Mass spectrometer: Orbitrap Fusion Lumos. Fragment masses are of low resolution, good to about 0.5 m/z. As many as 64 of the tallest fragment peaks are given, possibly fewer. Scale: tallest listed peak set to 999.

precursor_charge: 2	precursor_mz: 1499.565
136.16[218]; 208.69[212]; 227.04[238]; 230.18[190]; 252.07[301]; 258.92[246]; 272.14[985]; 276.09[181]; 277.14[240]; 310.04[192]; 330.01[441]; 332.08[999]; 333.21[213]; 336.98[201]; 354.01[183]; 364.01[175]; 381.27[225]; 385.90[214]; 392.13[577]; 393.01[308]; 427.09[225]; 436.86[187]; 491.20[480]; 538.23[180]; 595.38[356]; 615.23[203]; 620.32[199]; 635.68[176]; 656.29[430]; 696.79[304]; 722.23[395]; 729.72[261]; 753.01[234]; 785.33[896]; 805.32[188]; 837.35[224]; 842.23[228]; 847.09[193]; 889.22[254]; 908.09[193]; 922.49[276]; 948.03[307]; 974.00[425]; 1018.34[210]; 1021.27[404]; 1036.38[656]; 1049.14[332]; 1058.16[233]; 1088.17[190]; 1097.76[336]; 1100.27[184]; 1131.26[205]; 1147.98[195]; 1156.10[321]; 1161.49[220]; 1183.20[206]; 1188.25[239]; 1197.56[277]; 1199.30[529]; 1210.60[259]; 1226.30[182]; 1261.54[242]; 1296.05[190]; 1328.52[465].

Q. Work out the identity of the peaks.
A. 272.14: y2+ | 785.33: y7+ | 1036.38: y9+ | 392.13: b3+ | 1199.30: y10+ | 491.20: b4+ | 1328.52: y11+ | 656.29: y6+ | 922.49: y8+ | 889.22: b8-H3PO4+ | 227.04: b2-H2O+ | 136.16: Y immonium | 1018.34: b9-H3PO4+ | 620.32: b5+ | 1088.17: a9+ | 364.01: a3+

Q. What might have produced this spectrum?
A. [Acetyl]-SDFVES[Phospho]EAEES[Phospho]EEEYNHEGEVVPR [very likely]

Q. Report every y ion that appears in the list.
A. y2, y6, y7, y8, y9, y10 and y11.